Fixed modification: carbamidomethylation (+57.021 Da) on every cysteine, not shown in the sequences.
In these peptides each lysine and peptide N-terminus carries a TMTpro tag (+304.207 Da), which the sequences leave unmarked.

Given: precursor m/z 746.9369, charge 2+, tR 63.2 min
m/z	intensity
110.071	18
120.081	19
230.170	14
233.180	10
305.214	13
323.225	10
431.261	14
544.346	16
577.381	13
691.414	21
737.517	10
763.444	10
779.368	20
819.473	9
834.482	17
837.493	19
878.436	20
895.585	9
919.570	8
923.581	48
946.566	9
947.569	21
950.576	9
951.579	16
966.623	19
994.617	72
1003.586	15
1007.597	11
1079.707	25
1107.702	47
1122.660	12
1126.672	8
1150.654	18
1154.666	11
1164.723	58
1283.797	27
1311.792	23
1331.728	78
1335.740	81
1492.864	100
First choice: KGEAIGFY
Posterior probability: 0.98
Modifications: only the fixed ones
Molecular formula: C58[13C]14H111N11[15N]4O18
Precursor error: +0.7 ppm
Bonds covered: 6 of 7
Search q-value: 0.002
From protein: Family with sequence similarity 169, member A (Fam169a, A0A8I6G2A6)
Peptide ends: one end was not made by the enzyme
Order not fixed by the main ion series: G2-E3
Annotated peaks:
110.071	18	n/a
120.081	19	Imm-F
230.170	14	n/a
233.180	10	n/a
305.214	13	whole tag
323.225	10	n/a
431.261	14	n/a
544.346	16	n/a
577.381	13	n/a
691.414	21	n/a
737.517	10	b1
763.444	10	n/a
779.368	20	n/a
819.473	9	n/a
834.482	17	n/a
837.493	19	n/a
878.436	20	n/a
895.585	9	a3
919.570	8	n/a
923.581	48	b3
946.566	9	n/a
947.569	21	n/a
950.576	9	n/a
951.579	16	n/a
966.623	19	a4
994.617	72	b4
1003.586	15	n/a
1007.597	11	n/a
1079.707	25	a5
1107.702	47	b5
1122.660	12	n/a
1126.672	8	n/a
1150.654	18	n/a
1154.666	11	n/a
1164.723	58	b6
1283.797	27	a7
1311.792	23	b7
1331.728	78	n/a
1335.740	81	n/a
1492.864	100	p

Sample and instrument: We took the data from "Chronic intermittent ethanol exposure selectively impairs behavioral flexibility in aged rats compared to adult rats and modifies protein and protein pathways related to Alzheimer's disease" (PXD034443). Species: Rattus norvegicus. Recorded for this sample: material: hippocampus; time: aged (70 weeks old at start); tmt mix: ethanol gavage and water gavage rats; fraction: 8. The protease used was trypsin. MS/MS acquired on Q Exactive HF.